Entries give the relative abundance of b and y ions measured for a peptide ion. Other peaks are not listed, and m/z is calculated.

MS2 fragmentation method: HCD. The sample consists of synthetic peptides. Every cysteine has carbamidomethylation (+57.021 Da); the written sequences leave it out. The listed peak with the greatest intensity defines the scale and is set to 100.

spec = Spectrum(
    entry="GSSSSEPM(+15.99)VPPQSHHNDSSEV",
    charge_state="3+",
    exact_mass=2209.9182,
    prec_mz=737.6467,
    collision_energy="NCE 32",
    mz_values=np.array([118.086,145.061,536.220,618.766,650.263,667.292,781.339,787.322,838.870,878.356,924.381,946.908,990.424,1011.413,1033.940,1139.471,1236.524,1333.577,1432.645,1561.670]),
    intensity_values=np.array([14,14,3,4,3,41,6,12,42,3,6,3,3,7,3,3,17,100,7,2]),
    annotation=["y1","b2","y5","y11^2+","y6","y12^2+","b15^2+","y7","y15^2+","b9","y8","y17^2+","y18^2+","y9","y19^2+","y10","y11","y12","y13","b15"]
)

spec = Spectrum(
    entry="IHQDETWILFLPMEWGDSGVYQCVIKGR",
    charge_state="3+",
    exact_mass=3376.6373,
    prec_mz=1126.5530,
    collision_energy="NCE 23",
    mz_values=np.array([175.119,232.140,251.150,360.235,379.209,473.319,494.236,512.248,568.790,590.319,623.278,633.835,642.325,719.859,724.326,732.419,812.899,877.420,910.405,991.467,998.985,1023.489,1048.009,1121.543,1136.573,1178.085,1234.627,1266.662,1283.642,1327.667,1378.190,1381.689,1396.726,1438.711,1442.712,1500.225,1564.254,1624.790,1981.926]),
    intensity_values=np.array([7,14,77,9,16,6,8,11,12,7,14,23,6,8,12,4,11,9,22,100,5,31,26,89,31,36,16,12,29,17,15,5,32,19,12,16,36,7,13]),
    annotation=["y1","y2","b2","y3","b3","y4","b4","b8^2+","b9^2+","y10^2+","b5","y11^2+","b10^2+","y13^2+","b6","y6","y14^2+","y15^2+","b7","y17^2+","b16^2+","b8","y18^2+","y19^2+","b9","y20^2+","y21^2+","y11","b10","y22^2+","y23^2+","y12","b11","y13","y24^2+","y25^2+","y26^2+","y14","y17"]
)

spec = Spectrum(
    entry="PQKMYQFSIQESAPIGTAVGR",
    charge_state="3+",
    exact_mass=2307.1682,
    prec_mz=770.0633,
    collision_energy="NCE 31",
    mz_values=np.array([175.119,226.119,232.140,243.131,354.214,385.730,402.246,503.294,505.742,560.315,562.284,626.313,673.399,690.834,734.350,770.452,776.376,818.395,841.489,923.444,928.521,1010.476,1057.564,1123.560,1185.622,1298.706]),
    intensity_values=np.array([4,3,1,3,2,13,2,3,2,21,1,2,7,2,3,100,2,2,11,3,15,2,12,4,6,2]),
    annotation=["y1","b2","y2","b4^2+","b3","y8^2+","y4","y5","b8^2+","y6","b9^2+","b10^2+","y7","b11^2+","b12^2+","y8","b6","b14^2+","y9","b7","y10","b8","y11","b9","y12","y13"]
)

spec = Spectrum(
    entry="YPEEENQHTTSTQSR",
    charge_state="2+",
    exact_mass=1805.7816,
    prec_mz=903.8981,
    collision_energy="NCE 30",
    mz_values=np.array([175.119,261.123,262.151,578.289,580.276,648.251,679.337,709.319,773.840,780.385,822.366,890.353,917.444,1027.412,1045.502,1159.545,1288.588,1417.630,1546.673]),
    intensity_values=np.array([6,17,7,10,5,6,32,32,20,43,100,6,52,7,18,24,21,10,6]),
    annotation=["y1","b2","y2","y5","y10^2+","b5","y6","y12^2+","y13^2+","y7","y14^2+","b7","y8","b8","y9","y10","y11","y12","y13"]
)

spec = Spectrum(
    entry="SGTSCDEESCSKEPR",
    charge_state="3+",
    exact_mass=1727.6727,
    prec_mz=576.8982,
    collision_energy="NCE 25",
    mz_values=np.array([145.061,246.108,272.172,432.206,561.248,618.762,698.777,742.293,792.817,821.328]),
    intensity_values=np.array([9,18,21,9,10,28,65,100,25,8]),
    annotation=["b2","b3","y2","y7^2+","y9^2+","y10^2+","y11^2+","y12^2+","y13^2+","y14^2+"]
)

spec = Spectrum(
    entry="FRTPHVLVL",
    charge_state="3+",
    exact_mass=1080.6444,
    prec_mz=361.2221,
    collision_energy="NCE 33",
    mz_values=np.array([132.102,304.177,320.172,369.706,405.224,426.248,502.277,639.336,738.405,851.489]),
    intensity_values=np.array([28,3,100,23,4,3,3,71,8,1]),
    annotation=["y1","b2","b5^2+","b6^2+","b3","b7^2+","b4","b5","b6","b7"]
)

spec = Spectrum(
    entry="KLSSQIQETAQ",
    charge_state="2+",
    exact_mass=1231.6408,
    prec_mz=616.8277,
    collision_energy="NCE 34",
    mz_values=np.array([147.076,218.114,242.186,319.161,329.218,393.229,448.204,457.751,508.275,543.793,544.309,576.262,657.393,785.452,914.494,1015.542,1086.579]),
    intensity_values=np.array([100,35,4,5,2,2,2,2,2,1,8,1,16,10,10,7,12]),
    annotation=["y1","y2","b2","y3","b3","b7^2+","y4","b8^2+","b9^2+","b10^2+","b5","y5","b6","b7","b8","b9","b10"]
)

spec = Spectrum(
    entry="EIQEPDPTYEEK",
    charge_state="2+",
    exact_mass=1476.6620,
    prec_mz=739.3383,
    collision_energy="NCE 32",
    mz_values=np.array([147.113,243.134,276.155,371.193,383.685,405.198,489.724,500.235,568.261,618.275,669.309,766.362,881.389,978.441,1073.479,1107.484,1235.543]),
    intensity_values=np.array([5,8,8,17,4,8,14,5,14,1,4,100,9,89,1,12,3]),
    annotation=["y1","b2","y2","b3","y6^2+","y3","y8^2+","b4","y4","y10^2+","y5","y6","y7","y8","b9","y9","y10"]
)

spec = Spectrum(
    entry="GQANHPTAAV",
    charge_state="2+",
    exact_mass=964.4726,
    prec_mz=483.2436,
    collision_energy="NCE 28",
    mz_values=np.array([118.086,186.087,189.123,257.124,389.186,424.704,458.261,508.226,595.320,605.279,706.327,709.363,777.364,780.400,848.401]),
    intensity_values=np.array([60,38,49,5,13,15,16,21,6,4,12,15,61,64,100]),
    annotation=["y1","b2","y2","b3","b8^2+","b9^2+","y5","b5","y6","b6","b7","y7","b8","y8","b9"]
)

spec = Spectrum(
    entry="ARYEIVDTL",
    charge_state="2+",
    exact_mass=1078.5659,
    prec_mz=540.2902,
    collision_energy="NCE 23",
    mz_values=np.array([132.102,228.146,233.150,317.171,348.177,366.706,391.209,424.219,447.245,474.743,520.251,560.329,633.336,689.372,732.404,847.431,852.435,948.479]),
    intensity_values=np.array([35,3,62,2,19,8,1,18,5,58,12,2,58,1,100,97,1,55]),
    annotation=["y1","b2","y2","b5^2+","y3","b6^2+","b3","b7^2+","y4","b8^2+","b4","y5","b5","y6","b6","b7","y7","b8"]
)